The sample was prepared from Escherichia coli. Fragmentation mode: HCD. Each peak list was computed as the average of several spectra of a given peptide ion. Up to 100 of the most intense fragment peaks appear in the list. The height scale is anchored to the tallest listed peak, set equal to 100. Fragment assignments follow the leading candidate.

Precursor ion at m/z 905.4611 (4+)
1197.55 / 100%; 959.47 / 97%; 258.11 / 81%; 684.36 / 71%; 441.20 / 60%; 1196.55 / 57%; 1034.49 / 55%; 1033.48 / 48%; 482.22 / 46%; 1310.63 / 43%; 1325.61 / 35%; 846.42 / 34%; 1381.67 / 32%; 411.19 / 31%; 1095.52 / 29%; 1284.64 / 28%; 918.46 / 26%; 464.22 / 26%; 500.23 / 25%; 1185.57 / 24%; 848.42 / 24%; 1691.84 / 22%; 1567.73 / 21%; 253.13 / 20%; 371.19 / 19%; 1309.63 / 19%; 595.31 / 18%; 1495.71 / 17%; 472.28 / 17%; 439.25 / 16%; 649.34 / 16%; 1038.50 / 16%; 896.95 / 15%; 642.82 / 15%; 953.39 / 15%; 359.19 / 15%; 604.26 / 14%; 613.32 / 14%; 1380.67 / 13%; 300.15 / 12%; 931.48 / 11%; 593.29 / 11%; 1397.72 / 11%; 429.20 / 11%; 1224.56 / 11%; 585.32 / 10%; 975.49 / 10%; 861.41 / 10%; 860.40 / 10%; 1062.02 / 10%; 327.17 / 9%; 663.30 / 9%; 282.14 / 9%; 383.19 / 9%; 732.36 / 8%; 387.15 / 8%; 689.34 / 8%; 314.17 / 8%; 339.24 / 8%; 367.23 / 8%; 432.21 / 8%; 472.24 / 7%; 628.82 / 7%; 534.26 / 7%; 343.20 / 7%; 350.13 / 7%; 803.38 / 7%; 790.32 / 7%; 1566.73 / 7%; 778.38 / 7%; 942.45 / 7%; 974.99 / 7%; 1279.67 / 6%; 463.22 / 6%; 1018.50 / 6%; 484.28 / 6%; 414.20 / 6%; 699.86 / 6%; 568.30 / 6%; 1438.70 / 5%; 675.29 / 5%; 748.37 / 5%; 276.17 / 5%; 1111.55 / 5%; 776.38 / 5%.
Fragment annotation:
253.13 y(2)
350.13 int. YEG
367.23 int. PVGI
383.19 int. GVPE
439.25 int. PEVI
464.22 y(4)
593.29 b(10)++
642.82 b(11)++
649.34 y(6)
689.34 b(5)
748.37 y(14)++
778.38 y(7)
803.38 b(6)
846.42 y(16)++
860.40 b(7)
861.41 b(7) M+1
896.95 y(17)++
931.48 a(8)
942.45 b(8)-NH3
959.47 b(8)
974.99 y(19)++
975.49 y(19)++ M+1
1018.50 y(20)++
1038.50 y(9)
1062.02 y(21)++
1095.52 y(10)
1111.55 y(22)++
1185.57 b(10)
1224.56 y(11)
1284.64 b(11)
1325.61 y(12)
1397.72 b(12)
1438.70 y(13)
1495.71 y(14)
1691.84 y(16)
Possible peptides:
- FYQHLNGVPEVIVSSGVTPVGITEGPYEGKPNPH, very strong
Mods: none
Formula: C165H248N42O50
Calculated monoisotopic mass: 3617.8154 Da
Explained intensity: 35%